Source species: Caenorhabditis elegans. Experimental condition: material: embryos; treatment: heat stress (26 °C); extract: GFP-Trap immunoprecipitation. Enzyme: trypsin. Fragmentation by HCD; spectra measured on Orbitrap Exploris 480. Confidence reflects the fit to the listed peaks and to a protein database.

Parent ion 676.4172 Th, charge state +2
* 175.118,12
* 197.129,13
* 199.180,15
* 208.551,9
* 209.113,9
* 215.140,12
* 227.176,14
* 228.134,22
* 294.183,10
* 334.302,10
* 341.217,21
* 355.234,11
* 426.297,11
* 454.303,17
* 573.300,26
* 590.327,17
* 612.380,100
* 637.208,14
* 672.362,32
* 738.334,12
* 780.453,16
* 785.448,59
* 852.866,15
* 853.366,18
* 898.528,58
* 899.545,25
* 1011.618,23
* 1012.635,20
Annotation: 175.118 -> y1 +R, 573.300 -> y5, 672.362 -> y6 +V, 785.448 -> y7 +L, 898.528 -> y8 +I, 1011.618 -> y9 +L, 228.134 -> b3 +VGA, 341.217 -> b4 +L, 454.303 -> b5 +L, 197.129 -> VP internal, 199.180 -> LL-CO internal, 227.176 -> LL internal, 355.234 -> GALL internal
First choice: VGALLILVPETAR (very strong)
Mods: none | Chemical formula: C62H110N16O17 | Precursor error: -2.7 ppm | Cleavages seen: 7 of 12 | Protein match: LIn-8 Domain containing (lido-8, Q9N5J2) | Order not shown by the fragments: V1-A3, P9-A12